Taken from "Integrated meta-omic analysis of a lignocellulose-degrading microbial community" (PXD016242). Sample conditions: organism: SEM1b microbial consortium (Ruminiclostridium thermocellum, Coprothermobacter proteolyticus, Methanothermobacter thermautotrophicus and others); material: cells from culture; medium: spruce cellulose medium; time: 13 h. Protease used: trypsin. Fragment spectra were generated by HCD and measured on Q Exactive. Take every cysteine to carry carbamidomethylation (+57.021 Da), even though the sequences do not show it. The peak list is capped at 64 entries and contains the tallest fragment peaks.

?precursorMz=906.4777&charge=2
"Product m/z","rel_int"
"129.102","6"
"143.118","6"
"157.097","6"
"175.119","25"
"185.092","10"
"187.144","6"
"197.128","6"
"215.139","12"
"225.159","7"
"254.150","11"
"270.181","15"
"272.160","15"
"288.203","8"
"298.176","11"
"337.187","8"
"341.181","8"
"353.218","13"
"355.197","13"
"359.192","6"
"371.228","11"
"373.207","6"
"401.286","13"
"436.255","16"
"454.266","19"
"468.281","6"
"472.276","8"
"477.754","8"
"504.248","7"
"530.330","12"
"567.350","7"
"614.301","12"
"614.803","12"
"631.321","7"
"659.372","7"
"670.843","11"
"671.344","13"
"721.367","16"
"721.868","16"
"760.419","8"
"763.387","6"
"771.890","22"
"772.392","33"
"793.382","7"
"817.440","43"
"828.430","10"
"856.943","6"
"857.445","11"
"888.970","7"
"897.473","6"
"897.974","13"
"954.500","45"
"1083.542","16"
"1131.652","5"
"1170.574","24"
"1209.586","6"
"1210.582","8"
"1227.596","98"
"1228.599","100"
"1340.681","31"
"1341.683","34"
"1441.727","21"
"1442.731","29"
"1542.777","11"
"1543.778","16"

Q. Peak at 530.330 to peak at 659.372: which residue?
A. The spacing of 129.042 matches glutamate (E), whose residue mass is 129.043.

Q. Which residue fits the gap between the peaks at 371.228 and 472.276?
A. The step is 101.048; threonine (T) has residue mass 101.048 and matches it.

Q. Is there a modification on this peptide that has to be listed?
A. None.

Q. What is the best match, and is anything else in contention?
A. VGITTLGSEHGTEEIIR
Reliability: very strong, 99%

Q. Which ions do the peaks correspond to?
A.
a2: 129.102
b2: 157.097
y1: 175.119
int. IT-CO: 187.144
int. IT-H2O: 197.128
int. IT: 215.139
int. GIT-H2O: 254.150
b3: 270.181
int. GIT: 272.160
y2: 288.203
b4-H2O: 353.218
int. TLGS: 359.192
b4: 371.228
int. GITT: 373.207
y3: 401.286
b5-H2O: 454.266
b5: 472.276
y8++: 477.754
y4: 530.330
b6-H2O: 567.350
y11++: 614.301
y11++ M+1: 614.803
y5: 659.372
y12++: 670.843
y12++ M+1: 671.344
y13++: 721.367
y13++ M+1: 721.868
y6: 760.419
y14++: 771.890
y14++ M+1: 772.392
y7: 817.440
y15++: 828.430
y16++: 856.943
y16++ M+1: 857.445
prec-H2O++: 897.473
prec-H2O++ M+1: 897.974
y8: 954.500
y9: 1083.542
y10: 1170.574
y11-H2O: 1209.586
y11-H2O M+1: 1210.582
y11: 1227.596
y11 M+1: 1228.599
y12: 1340.681
y12 M+1: 1341.683
y13: 1441.727
y13 M+1: 1442.731
y14: 1542.777
y14 M+1: 1543.778

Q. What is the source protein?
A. Fatty acid/phospholipid synthesis protein PlsX (plsX1, B5Y749, Coprothermobacter proteolyticus), residues 28 to 44.

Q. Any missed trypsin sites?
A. No.

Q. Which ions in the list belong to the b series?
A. b2, b3, b4 and b5.